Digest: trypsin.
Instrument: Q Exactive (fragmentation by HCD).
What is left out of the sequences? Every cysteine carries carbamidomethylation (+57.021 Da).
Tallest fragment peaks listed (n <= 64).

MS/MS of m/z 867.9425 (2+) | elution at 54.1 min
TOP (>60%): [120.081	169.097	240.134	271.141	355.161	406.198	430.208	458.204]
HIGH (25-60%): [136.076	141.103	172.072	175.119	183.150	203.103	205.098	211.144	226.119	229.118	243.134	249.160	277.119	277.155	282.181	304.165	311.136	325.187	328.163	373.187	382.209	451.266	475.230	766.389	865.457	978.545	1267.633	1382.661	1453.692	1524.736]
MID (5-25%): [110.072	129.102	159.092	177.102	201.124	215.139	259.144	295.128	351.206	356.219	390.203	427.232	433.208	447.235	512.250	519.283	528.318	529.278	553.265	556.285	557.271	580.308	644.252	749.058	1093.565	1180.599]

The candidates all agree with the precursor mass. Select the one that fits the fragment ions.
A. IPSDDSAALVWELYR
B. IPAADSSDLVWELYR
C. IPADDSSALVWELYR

Option B.

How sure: 99%
Marked peaks:
imm. Y	136.08
imm. W	159.09
y1	175.12
a2	183.15
b2	211.14
int(PAA)	240.13
b3	282.18
int(PAAD)	355.16
int(ELY)	406.20
y3	451.27
y4	580.31
y5	766.39
y6	865.46
y7	978.55
y8	1093.57
y9	1180.60
y10	1267.63
y11	1382.66
y12	1453.69
y13	1524.74